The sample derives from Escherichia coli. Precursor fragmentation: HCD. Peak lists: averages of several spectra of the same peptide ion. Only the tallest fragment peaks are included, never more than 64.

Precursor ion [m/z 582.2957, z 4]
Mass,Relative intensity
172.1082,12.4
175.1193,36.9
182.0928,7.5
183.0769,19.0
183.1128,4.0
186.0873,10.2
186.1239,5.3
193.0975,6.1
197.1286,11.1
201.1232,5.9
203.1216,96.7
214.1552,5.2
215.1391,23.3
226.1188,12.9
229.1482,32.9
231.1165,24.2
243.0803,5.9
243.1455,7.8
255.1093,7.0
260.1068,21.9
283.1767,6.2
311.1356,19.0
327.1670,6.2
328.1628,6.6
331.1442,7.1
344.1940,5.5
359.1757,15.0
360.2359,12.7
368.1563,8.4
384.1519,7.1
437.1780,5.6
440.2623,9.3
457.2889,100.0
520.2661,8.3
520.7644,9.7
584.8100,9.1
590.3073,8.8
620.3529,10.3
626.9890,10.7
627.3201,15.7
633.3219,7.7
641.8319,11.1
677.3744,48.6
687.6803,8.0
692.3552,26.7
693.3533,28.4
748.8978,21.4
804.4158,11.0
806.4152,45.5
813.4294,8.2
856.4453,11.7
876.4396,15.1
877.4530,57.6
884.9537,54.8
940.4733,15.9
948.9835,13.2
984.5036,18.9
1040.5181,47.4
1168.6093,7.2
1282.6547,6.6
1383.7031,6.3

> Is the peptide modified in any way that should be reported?
Negative.

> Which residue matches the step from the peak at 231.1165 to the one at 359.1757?
The gap comes to 128.0592. The residue that fits is glutamine (Q), residue mass 128.0586.

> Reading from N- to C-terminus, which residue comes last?
Arginine, R.

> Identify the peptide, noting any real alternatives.
VMQAQGSQLTNKYAEGYPGKR
Confidence: very strong, 99%
Alternatives: -

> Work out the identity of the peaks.
172.1082 = y3-NH3 2+, 175.1193 = y1, 186.0873 = int(QG), 186.1239 = int(GK), 197.1286 = int(LT-H2O), 203.1216 = a2, 215.1391 = int(LT), 229.1482 = y4 2+, 231.1165 = b2, 243.1455 = int(NK), 260.1068 = int(MQ), 283.1767 = int(PGK), 328.1628 = int(QAQ), 331.1442 = int(MQA), 344.1940 = int(TNK), 359.1757 = b3, 360.2359 = y3, 440.2623 = y4-NH3, 457.2889 = y4, 520.7644 = y9 2+, 584.8100 = y10 2+, 590.3073 = y16 3+, 620.3529 = y5, 633.3219 = y11-NH3 2+, 641.8319 = y11 2+, 677.3744 = y6, 692.3552 = y12 2+, 748.8978 = y13 2+, 804.4158 = y14-NH3 2+, 806.4152 = y7, 856.4453 = y15 2+, 876.4396 = y16-NH3 2+, 877.4530 = y8, 884.9537 = y16 2+, 940.4733 = y17-NH3 2+, 948.9835 = y17 2+, 984.5036 = y18 2+, 1040.5181 = y9, 1168.6093 = y10, 1282.6547 = y11, 1383.7031 = y12

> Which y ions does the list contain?
y1, y3, y4, y5, y6, y7, y8, y9, y10, y11, y12, y13, y15, y16, y17 and y18.

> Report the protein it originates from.
Serine hydroxymethyltransferase (glyA, P0A825), residues 43 to 63.

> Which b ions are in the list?
b2 and b3.

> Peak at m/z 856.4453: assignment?
m/z 856.4453 = y15 2+; the last 15 residues (SQLTNKYAEGYPGKR), charge 2+.